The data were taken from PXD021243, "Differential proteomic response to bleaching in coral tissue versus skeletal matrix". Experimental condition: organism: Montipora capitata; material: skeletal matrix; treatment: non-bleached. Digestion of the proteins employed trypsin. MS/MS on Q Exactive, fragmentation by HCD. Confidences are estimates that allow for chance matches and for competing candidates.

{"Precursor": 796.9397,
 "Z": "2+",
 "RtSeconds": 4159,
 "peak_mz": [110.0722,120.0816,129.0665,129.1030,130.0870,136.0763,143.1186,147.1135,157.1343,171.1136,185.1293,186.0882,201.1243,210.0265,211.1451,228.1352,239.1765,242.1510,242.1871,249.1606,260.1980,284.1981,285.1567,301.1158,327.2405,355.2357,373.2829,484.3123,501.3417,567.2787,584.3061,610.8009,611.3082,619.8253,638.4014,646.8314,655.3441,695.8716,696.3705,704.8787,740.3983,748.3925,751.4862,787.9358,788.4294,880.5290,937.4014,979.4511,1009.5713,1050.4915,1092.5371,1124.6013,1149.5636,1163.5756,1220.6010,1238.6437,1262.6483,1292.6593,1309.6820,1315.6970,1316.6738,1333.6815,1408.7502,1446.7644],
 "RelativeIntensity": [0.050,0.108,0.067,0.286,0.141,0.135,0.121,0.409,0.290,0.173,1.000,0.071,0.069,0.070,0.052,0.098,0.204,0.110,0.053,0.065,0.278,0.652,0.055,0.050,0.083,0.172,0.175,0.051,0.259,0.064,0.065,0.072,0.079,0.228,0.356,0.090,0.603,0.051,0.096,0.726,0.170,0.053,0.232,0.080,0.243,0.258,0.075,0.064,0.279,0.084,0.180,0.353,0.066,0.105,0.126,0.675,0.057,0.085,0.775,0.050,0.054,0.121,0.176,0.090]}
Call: LAVANDEELHQLLK (secure)
Modifications: none; Calculated monoisotopic mass: 1591.8570 Da; Backbone bonds with an ion: 13 of 13; Observed mass: 1591.865 Da; Peptide ends: one end was not made by the enzyme
Ions assigned: 147.1135 y1, 260.1980 y2, 373.2829 y3, 501.3417 y4, 638.4014 y5, 751.4862 y6, 880.5290 y7, 1009.5713 y8, 1124.6013 y9, 1238.6437 y10, 619.8253 y10++, 1309.6820 y11, 655.3441 y11++, 1408.7502 y12, 704.8787 y12++, 740.3983 y13++, 185.1293 b2, 284.1981 b3, 355.2357 b4, 584.3061 b6, 1092.5371 b10, 1220.6010 b11, 610.8009 b11++, 1333.6815 b12, 1446.7644 b13, 129.1030 y1-H2O, 130.0870 y1-NH3, 242.1871 y2-H2O, 484.3123 y4-NH3, 611.3082 y10-NH3++, 1292.6593 y11-NH3, 646.8314 y11-NH3++, 695.8716 y12-H2O++, 696.3705 y12-NH3++, 567.2787 b6-NH3, 157.1343 a2, 327.2405 a4, 787.9358 p-H2O++, 788.4294 p-NH3++, 143.1186 int. AV-CO, 171.1136 int. AV, 186.0882 int. AN, 242.1510 int. QL, 285.1567 int. VAN, 301.1158 int. AND, 110.0722 imm(H)